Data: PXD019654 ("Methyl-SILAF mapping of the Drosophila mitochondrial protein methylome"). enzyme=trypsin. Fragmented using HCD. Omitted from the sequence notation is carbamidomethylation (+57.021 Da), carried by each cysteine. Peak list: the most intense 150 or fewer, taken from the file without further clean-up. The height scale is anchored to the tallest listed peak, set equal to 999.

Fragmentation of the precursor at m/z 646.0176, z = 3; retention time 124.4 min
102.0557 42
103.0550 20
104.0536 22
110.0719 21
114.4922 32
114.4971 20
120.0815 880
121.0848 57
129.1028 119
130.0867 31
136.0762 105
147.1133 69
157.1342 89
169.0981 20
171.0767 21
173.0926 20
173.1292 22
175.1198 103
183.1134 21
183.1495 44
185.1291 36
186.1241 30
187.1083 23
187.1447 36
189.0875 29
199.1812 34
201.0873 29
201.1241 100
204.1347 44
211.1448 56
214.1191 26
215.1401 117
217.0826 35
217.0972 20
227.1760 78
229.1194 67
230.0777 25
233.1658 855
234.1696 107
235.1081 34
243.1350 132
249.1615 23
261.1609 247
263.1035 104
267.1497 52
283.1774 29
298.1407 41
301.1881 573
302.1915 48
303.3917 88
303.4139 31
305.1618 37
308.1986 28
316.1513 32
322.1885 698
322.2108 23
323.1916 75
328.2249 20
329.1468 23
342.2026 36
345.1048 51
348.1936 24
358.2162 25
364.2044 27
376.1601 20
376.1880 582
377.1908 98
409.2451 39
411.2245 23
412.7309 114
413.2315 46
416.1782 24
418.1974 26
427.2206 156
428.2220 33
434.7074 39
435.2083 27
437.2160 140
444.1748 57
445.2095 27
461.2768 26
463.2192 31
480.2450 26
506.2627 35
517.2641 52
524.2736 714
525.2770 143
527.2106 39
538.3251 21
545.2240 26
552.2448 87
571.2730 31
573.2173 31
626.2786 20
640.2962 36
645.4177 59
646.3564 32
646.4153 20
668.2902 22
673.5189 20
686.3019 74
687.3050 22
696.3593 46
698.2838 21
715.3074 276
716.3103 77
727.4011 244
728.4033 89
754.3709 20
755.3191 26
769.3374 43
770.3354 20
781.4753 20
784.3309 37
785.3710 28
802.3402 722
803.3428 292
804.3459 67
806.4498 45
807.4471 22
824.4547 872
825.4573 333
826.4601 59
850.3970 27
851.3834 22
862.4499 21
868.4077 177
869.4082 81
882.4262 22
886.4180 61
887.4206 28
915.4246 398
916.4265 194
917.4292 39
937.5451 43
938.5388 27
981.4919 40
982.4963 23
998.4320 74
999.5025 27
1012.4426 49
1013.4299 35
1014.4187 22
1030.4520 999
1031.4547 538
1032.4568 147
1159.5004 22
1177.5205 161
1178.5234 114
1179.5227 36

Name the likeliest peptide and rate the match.
LEVNDDVTLLPPLTDPGK - high, 99%

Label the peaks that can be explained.
147.1133 [y1], 204.1347 [y2], 301.1881 [y3], 517.2641 [y5], 727.4011 [y7], 364.2044 [y7 2+], 824.4547 [y8], 412.7309 [y8 2+], 937.5451 [y9], 243.1350 [b2], 342.2026 [b3], 571.2730 [b5], 686.3019 [b6], 785.3710 [b7], 886.4180 [b8], 999.5025 [b9], 129.1028 [y1-H2O], 130.0867 [y1-NH3], 186.1241 [y2-H2O], 187.1083 [y2-NH3], 283.1774 [y3-H2O], 806.4498 [y8-H2O], 668.2902 [b6-H2O], 868.4077 [b8-H2O], 981.4919 [b9-H2O], 215.1401 [a2], 298.1407 [DVT-H2O internal], 308.1986 [LPP internal], 316.1513 [DVT internal], 328.2249 [TLL internal], 329.1468 [VND internal], 345.1048 [NDD internal], 409.2451 [PPLT internal], 427.2206 [PLTD internal], 444.1748 [VNDD internal], 524.2736 [PPLTD internal], 102.0557 [E immonium], 302.1915 [y3 M+1], 413.2315 [y8 2+ M+1], 428.2220 [PLTD internal M+1], 525.2770 [PPLTD internal M+1], 687.3050 [b6 M+1], 728.4033 [y7 M+1], 807.4471 [y8-H2O M+1], 825.4573 [y8 M+1], 826.4601 [y8 M+2], 869.4082 [b8-H2O M+1], 887.4206 [b8 M+1], 982.4963 [b9-H2O M+1]

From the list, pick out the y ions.
y1, y2, y3, y5, y7, y8 and y9.

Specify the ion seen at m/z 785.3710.
Peak at m/z 785.3710, assigned b7: the first 7 residues (LEVNDDV), charge 1+.